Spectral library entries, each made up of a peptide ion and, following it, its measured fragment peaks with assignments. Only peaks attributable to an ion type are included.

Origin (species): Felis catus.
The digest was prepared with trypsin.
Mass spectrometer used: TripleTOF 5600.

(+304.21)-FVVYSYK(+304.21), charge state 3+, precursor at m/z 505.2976
(136.076 82) (Y immonium)
(223.108 14) (int(YS-CO))
(251.104 2) (int(YS))
(305.211 16) (cleaved tag)
(424.283 19) (a1)
(451.315 32) (y1)
(452.280 100) (b1)
(523.352 16) (a2)
(551.349 68) (b2)
(614.376 13) (y2)
(650.418 25) (b3)
(701.413 9) (y3)
P(correct): 0.99

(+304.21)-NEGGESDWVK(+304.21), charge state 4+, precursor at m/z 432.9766
(159.092 100) (W immonium)
(305.206 30) (cleaved tag)
(391.255 9) (a1)
(419.248 53) (b1)
(451.306 71) (y1)
(520.288 10) (a2)
(548.292 12) (b2)
(550.375 13) (y2)
(662.331 26) (b4)
(791.374 9) (b5)
(993.426 17) (b7)
P(correct): 0.99

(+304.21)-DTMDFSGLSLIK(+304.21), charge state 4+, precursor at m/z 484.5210
(104.051 10) (M immonium)
(201.122 11) (int(LS))
(263.102 9) (int(DF))
(420.235 89) (b1)
(451.316 100) (y1)
(493.295 13) (a2)
(503.273 18) (b2-H2O)
(521.288 48) (b2)
(564.393 28) (y2)
(652.321 11) (b3)
(767.360 58) (b4)
(914.433 10) (b5)
(983.456 10) (b6-H2O)
(1058.483 16) (b7)
P(correct): 0.99

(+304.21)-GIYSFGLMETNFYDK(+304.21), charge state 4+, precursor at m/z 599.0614
(104.052 12) (M immonium)
(136.074 100) (Y immonium)
(261.089 17) (int(ME))
(318.184 9) (int(FGL))
(362.234 100) (b1)
(447.319 40) (a2)
(451.322 52) (y1)
(475.317 73) (b2)
(566.354 40) (y2)
(638.391 22) (b3)
(707.396 37) (b4-H2O)
(725.410 27) (b4)
(729.422 26) (y3)
(872.474 9) (b5)
(876.464 9) (y4)
(929.503 39) (b6)
(1042.589 24) (b7)
P(correct): 0.99